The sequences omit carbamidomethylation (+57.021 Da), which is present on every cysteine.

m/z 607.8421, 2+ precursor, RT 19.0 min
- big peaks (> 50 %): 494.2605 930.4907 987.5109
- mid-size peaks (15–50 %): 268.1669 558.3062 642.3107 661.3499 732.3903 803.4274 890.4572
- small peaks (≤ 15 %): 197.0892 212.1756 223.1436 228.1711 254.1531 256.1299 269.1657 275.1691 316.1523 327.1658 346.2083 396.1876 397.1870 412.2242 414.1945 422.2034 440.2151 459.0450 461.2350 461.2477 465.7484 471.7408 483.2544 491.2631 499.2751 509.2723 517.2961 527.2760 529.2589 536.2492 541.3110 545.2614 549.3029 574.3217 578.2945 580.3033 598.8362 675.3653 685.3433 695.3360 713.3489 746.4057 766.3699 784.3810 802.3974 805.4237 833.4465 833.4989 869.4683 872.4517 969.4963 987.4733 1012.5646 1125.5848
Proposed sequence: unassigned
Measured neutral mass: 1213.670 Da

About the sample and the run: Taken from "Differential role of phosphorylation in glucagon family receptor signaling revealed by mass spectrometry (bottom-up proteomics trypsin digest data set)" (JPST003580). Sampled organism(s): Homo sapiens. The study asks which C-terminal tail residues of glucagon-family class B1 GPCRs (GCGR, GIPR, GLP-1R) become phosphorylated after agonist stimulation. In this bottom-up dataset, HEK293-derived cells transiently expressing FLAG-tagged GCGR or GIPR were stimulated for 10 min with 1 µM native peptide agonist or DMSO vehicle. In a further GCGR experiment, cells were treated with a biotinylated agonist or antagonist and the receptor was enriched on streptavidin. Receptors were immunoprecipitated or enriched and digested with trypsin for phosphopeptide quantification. The sample: strain: FreeStyle 293-F; material: cells; treatment: glucagon (1-29); dose: 1 µM; time: 10 min. The proteins were cleaved with trypsin.